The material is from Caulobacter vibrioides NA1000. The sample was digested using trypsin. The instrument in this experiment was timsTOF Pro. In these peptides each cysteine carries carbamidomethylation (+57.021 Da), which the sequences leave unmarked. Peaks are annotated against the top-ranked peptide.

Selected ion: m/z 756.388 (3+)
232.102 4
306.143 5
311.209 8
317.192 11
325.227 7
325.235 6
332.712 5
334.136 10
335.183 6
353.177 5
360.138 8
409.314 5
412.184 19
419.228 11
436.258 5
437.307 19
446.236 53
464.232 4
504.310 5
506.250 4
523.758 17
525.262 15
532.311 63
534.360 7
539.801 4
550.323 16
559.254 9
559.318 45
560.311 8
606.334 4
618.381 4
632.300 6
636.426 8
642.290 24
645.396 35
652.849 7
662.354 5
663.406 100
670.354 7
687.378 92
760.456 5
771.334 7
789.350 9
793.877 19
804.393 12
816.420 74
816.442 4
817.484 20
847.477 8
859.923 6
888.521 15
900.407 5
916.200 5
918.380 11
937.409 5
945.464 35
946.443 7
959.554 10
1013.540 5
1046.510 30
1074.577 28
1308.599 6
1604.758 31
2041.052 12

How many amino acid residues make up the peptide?
Number of residues: 21.

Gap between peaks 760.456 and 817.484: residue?
The observed gap, 57.028, agrees with the residue mass of glycine (G), 57.021.

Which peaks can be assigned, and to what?
* 317.192 = y3 +AAR
* 446.236 = y4 +E
* 559.318 = y5 +I
* 687.378 = y6 +Q
* 816.420 = y7 +E
* 945.464 = y8 +E
* 1046.510 = y9 +T
* 523.758 = y9²⁺
* 1308.599 = y11 +DF
* 1604.758 = y15
* 2041.052 = y19
* 550.323 = b5
* 663.406 = b6 +L
* 760.456 = b7 +P
* 817.484 = b8 +G
* 888.521 = b9 +A
* 959.554 = b10 +A
* 1074.577 = b11 +D
* 670.354 = y6-NH3
* 335.183 = y6-H2O²⁺
* 464.232 = y8-H2O²⁺
* 793.877 = y15-H2O²⁺
* 306.143 = b3-H2O
* 419.228 = b4-H2O
* 532.311 = b5-H2O
* 645.396 = b6-H2O
* 334.136 = internal-ADF
* 360.138 = internal-TEE
* 412.184 = internal-PGAAD
* 534.360 = internal-PPILL
* 559.254 = internal-PGAADF

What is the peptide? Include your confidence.
- EPPILLPGAADFTEEQIEAAR (99%)

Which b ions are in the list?
b5, b6, b7, b8, b9, b10 and b11.